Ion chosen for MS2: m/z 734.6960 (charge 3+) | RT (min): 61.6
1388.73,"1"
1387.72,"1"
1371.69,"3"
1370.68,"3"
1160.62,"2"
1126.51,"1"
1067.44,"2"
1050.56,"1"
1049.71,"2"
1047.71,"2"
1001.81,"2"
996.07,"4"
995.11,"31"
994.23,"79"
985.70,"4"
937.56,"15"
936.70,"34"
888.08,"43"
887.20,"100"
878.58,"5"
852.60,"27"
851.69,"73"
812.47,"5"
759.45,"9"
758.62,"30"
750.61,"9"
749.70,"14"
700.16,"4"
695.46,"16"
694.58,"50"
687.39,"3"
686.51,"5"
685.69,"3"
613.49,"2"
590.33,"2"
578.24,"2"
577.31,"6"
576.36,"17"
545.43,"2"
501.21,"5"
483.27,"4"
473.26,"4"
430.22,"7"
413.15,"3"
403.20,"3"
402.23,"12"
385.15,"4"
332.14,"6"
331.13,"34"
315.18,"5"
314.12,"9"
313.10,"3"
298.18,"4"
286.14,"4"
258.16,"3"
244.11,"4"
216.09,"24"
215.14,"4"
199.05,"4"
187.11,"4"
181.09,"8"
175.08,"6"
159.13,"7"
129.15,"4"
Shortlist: {"SQDVAWQPLSLAGSADGMGRR": "75%", "SQDVAWQPLSLAGSADGMRGR": "15%"}
The order of two neighbouring residues is in doubt.
Measured neutral mass: 2201.066 Da
Peak assignments for the leading candidate: 175.08 [y1] | 576.36 [y5] | 1387.72 [y14] | 694.58 [y14++] | 758.62 [y15++] | 851.69 [y16++] | 887.20 [y17++] | 994.23 [y19++] | 216.09 [b2] | 430.22 [b4] | 501.21 [b5] | 613.49 [b11++] | 1370.68 [y14-NH3] | 199.05 [b2-NH3] | 313.10 [b3-H2O] | 314.12 [b3-NH3] | 413.15 [b4-NH3] | 483.27 [b5-H2O] | 402.23 [a4] | 473.26 [a5] | 331.13 [b3 or y2] | 749.70 [y15-H2O++ or y15-NH3++] | 936.70 [y18++ or b19++] | 159.13 [immonium W] | 577.31 [y5 iso1] | 1371.69 [y14-NH3 iso1] | 1388.73 [y14 iso1]

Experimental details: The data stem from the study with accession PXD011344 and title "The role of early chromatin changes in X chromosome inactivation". The sample comes from Mus musculus. Sample details: strain: TX1072 female embryonic stem cell line or derived clone; material: embryonic stem cell nuclear extract; extract: anti-FLAG immunoprecipitation, on-bead digest. enzyme=trypsin. Spectra were acquired by HCD fragmentation; the instrument was Orbitrap Fusion. The fragment scans are low resolution (about ±0.5 m/z).